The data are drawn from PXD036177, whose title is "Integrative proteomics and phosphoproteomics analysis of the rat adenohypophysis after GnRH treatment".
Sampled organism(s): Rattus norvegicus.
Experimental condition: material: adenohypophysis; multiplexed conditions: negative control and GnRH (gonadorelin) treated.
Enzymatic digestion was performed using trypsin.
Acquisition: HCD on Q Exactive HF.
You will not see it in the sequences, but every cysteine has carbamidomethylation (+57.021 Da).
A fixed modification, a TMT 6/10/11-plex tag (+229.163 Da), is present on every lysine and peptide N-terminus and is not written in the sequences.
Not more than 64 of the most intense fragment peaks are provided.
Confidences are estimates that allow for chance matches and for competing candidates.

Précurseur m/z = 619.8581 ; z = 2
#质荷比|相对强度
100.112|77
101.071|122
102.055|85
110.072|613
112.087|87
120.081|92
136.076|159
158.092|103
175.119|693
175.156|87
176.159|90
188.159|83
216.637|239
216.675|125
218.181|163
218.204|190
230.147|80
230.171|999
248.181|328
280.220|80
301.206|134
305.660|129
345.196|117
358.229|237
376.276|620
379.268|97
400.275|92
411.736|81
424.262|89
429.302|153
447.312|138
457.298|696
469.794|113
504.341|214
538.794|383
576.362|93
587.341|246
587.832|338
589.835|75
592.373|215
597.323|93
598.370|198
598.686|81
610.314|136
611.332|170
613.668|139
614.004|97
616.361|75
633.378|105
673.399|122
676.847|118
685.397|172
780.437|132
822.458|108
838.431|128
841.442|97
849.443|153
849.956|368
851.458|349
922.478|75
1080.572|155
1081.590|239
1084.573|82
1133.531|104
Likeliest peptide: DVQLHLER
Confidence in the match: 90%
Elemental formula: C51[13C]4H92N15[15N]O16
Theoretical neutral mass: 1237.6982 Da
Matched intensity: 27%
Backbone bonds with an ion: 4 of 7
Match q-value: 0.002
Protein: Transcription initiation factor TFIID subunit 12 (Taf12, A0A0G2JZ70)
Precursor neutral mass: 1237.702 Da
What each peak is:
whole tag	230.171
y1	175.119
imm(H)	110.072
b4	685.397
parent-17(2+)	611.332
imm(Q)	101.071
b1	345.196
b5	822.458
y1-17	158.092
imm(R-17)	112.087
imm(E)	102.055
b5(2+)	411.736